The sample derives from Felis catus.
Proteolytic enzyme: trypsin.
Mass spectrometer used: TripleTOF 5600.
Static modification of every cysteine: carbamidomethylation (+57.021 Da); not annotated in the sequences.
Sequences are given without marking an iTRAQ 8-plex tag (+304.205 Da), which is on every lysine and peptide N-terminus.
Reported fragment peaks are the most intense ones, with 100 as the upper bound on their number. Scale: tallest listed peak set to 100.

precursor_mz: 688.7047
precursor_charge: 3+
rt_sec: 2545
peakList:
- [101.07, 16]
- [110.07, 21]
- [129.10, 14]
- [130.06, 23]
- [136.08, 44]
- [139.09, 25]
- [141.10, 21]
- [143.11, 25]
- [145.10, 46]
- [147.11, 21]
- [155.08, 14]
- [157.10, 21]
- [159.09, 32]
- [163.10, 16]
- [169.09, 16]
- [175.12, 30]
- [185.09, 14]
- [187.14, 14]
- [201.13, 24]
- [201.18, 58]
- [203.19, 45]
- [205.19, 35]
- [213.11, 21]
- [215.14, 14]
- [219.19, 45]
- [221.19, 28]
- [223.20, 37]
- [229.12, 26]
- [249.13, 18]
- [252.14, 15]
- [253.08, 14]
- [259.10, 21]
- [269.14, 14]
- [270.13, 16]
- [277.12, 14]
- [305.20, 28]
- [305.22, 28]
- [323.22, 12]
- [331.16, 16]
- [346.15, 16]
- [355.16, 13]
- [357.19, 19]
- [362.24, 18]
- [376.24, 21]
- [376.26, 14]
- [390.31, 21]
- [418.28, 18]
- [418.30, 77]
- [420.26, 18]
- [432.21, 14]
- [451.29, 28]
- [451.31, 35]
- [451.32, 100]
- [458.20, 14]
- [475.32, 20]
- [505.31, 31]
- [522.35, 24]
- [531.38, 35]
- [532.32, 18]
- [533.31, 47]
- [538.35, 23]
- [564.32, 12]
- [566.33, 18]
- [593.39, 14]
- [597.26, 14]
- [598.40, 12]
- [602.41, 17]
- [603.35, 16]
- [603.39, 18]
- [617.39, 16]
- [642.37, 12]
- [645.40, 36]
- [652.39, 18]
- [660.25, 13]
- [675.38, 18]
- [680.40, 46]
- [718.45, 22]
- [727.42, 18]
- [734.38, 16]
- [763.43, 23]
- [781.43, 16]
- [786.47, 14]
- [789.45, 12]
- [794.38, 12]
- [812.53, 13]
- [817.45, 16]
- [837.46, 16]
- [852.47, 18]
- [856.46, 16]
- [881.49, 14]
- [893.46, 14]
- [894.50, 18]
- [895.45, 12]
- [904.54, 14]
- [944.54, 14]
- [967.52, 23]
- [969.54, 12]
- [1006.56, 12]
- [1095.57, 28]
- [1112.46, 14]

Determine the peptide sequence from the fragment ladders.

Charge 3+ and m/z 688.7047 put the neutral mass of the precursor at 2063.092 Da.

Beginning at water plus a proton (19.018), read the y ions from the C-terminus:
y1 451.32: +432.30 = K(+304.21)
y2 598.40: +147.08 = F
y3 727.42: +129.02 = E
y4 856.46: +129.04 = E
y5 969.54: +113.08 = L/I
Beyond the last y ion, up to the whole peptide (MH+): 1094.56 = a stretch that the mass alone does not identify

The b-ion series, read from the N-terminus, with a start of 1.007 (one proton):
b1 418.30: +417.29 = L/I with the terminal +304.21
b3 680.40: +262.10 = a gap, perhaps D + F, or M + M
b4 781.43: +101.03 = T
b5 852.47: +71.04 = A
b7 1095.57: +243.10 = a gap, perhaps D + Q, or E + N, or G + W

So far the sequence reads L(262.10 Da)TA(243.10 Da)LEEFK, with masses in place of the unread parts. Mass does not tell L from I, so L stands for either.

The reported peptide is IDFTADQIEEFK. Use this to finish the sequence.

The gap of 262.10 is DF, calculated 262.095.
The gap of 243.10 is DQ, calculated 243.086.
Its calculated mass is 2063.104 Da, and the precursor gives 2063.092.

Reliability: very high
Ion assignments: 451.32 -> y(1) | 598.40 -> y(2) | 727.42 -> y(3) | 856.46 -> y(4) | 969.54 -> y(5) | 418.30 -> b(1) | 680.40 -> b(3) | 781.43 -> b(4) | 852.47 -> b(5) | 967.52 -> b(6) | 1095.57 -> b(7) | 763.43 -> b(4)-H2O | 390.31 -> a(1) | 652.39 -> a(3) | 101.07 -> immonium Q